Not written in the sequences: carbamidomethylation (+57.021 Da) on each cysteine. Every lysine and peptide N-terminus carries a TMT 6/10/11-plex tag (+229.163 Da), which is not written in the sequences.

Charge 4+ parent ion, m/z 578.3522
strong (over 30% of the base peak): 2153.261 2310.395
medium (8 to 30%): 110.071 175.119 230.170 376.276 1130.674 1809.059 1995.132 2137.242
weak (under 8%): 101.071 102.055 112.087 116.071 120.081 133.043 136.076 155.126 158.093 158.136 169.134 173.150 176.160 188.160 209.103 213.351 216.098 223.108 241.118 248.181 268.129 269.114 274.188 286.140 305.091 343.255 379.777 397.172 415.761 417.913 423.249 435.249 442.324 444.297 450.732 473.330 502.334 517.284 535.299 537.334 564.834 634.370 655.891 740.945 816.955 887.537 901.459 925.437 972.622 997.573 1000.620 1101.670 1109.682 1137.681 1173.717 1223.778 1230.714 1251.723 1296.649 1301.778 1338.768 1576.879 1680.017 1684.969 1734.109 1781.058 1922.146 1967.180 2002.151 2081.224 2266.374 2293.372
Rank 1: NKEGLHNAKEILTR (prob. 0.99)
Error: +0.4 ppm
Bond coverage: 10 of 13
From protein: Hexokinase-1 (HK1, P19367)
Residues: 345-358
Matched peaks: 175.12 y1, 502.33 y4, 1173.72 y8, 655.89 y9²⁺, 740.95 y11²⁺, 1967.18 y13, 415.76 b3²⁺, 887.54 b4, 1000.62 b5, 1137.68 b6, 1251.72 b7, 417.91 b7³⁺, 1680.02 b9, 1809.06 b10, 1922.15 b11, 158.09 y1-NH3, 972.62 a5, 1109.68 a6, 1781.06 a10, 2310.40 p, 102.06 imm(E), 110.07 imm(H), 112.09 imm(R-NH3), 230.17 cleaved tag

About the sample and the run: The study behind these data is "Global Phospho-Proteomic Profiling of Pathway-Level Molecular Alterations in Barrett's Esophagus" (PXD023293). The sample was sourced from Homo sapiens. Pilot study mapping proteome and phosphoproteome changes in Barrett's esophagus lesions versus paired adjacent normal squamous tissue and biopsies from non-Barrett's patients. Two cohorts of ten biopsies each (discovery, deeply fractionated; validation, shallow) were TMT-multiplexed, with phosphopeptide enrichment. Experimental condition: material: esophageal biopsy; multiplexed: Barrett's esophagus, paired adjacent normal and non-Barrett's control biopsies. The protease here was trypsin. Run on Q Exactive HF-X. Fragment m/z values are singly charged equivalents where a charge could be assigned, and as recorded otherwise.